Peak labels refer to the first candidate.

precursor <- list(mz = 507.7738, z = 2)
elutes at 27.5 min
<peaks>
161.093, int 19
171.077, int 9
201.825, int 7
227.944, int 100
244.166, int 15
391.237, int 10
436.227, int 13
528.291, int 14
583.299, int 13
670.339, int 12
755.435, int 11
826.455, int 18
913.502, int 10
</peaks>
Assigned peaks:
y(2) +PK 244.166
y(3) +F 391.237
y(4) +H 528.291
y(6) +NL 755.435
y(7) +A 826.455
y(8) +S 913.502
b(2)-H2O 171.077
a(2) 161.093
Sequences that fit:
- TSANLHFPK, probability 99%
Modified residues: none; Theoretical neutral mass: 1013.5294 Da; Intensity explained: 42%; Bonds covered: 6 of 8; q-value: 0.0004; Protein match: Alpha-1-antiproteinase S (LOC101717359, G5B496); Location: 303-311; Measured neutral mass: 1013.533 Da

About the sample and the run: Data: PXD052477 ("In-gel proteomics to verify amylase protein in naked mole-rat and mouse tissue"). Species listed for the study: Mus musculus and Heterocephalus glaber. The enzyme used for digestion was trypsin. MS2 spectra: HCD, acquired on Orbitrap Exploris 480.